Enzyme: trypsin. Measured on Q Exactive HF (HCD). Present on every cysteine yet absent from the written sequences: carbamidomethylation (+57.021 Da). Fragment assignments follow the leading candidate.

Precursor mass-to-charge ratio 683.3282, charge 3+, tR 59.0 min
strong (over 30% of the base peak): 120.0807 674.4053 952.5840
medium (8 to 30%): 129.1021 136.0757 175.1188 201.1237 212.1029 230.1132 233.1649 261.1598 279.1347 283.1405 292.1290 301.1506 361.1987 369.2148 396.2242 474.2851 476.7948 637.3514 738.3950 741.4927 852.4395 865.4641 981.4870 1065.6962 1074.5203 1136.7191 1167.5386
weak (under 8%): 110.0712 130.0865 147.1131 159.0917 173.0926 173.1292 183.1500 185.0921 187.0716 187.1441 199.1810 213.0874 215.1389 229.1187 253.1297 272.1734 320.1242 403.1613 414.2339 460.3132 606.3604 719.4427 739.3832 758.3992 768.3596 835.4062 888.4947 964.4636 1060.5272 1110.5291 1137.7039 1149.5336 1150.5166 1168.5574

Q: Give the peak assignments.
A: 175.12 y1 +R | 361.20 y2 +W | 474.29 y3 +L | 637.35 y4 +Y | 738.40 y5 +T | 852.44 y6 +N | 981.49 y7 +E | 1110.53 y8 +E | 1167.54 y9 +G | 261.16 b2 +IF | 768.36 b6 | 835.41 y6-NH3 | 964.46 y7-NH3 | 1149.53 y9-H2O | 1150.52 y9-NH3 | 233.16 a2 | 396.22 a3 | 120.08 immonium F | 136.08 immonium Y | 159.09 immonium W

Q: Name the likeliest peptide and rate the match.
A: IFYSEQLGEENTYLWR (confidence 99%)
Apparently also in the isolation window: QTALPNPALILSK, 2+, precursor 683.41. Ions: 147.11 y1 | 230.11 b2 | 301.15 b3 | 414.23 b4 | 460.31 y4 | 741.49 y7 | 952.58 y9